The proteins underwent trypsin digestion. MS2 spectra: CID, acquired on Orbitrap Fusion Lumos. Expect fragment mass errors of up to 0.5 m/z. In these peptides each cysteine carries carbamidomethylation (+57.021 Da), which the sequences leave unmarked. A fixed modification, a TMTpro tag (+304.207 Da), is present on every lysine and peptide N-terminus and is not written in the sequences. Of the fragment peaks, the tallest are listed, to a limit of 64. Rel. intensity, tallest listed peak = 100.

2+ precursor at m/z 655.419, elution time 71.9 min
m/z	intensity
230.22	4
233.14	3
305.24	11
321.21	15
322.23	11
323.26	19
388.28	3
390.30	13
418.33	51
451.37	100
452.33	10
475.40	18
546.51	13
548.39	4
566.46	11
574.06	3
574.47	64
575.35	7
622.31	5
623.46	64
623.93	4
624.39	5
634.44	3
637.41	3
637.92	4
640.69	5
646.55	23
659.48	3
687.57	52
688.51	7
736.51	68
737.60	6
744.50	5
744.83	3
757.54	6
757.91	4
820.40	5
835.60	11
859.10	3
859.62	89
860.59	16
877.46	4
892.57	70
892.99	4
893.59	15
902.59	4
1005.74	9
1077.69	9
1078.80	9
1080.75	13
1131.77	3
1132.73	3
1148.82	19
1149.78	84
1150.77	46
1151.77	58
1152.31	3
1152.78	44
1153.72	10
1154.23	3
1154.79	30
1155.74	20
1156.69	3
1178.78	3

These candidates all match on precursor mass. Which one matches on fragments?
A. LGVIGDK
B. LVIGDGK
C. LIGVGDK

Result: A, LGVIGDK.

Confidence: almost certain
Interpreted peaks: a1 (390.30), b1 (418.33), y1 (451.37), y1 iso1 (452.33), b2 (475.40), a3 (546.51), y2-18 (548.39), y2 (566.46), b3 (574.47), b3 iso1 (575.35), y3 (623.46), precursor-18^2+ (646.55), b4 (687.57), b4 iso1 (688.51), y4 (736.51), y4 iso1 (737.60), b5 (744.50), y5 (835.60), b6 (859.62), b6 iso1 (860.59), y6 (892.57)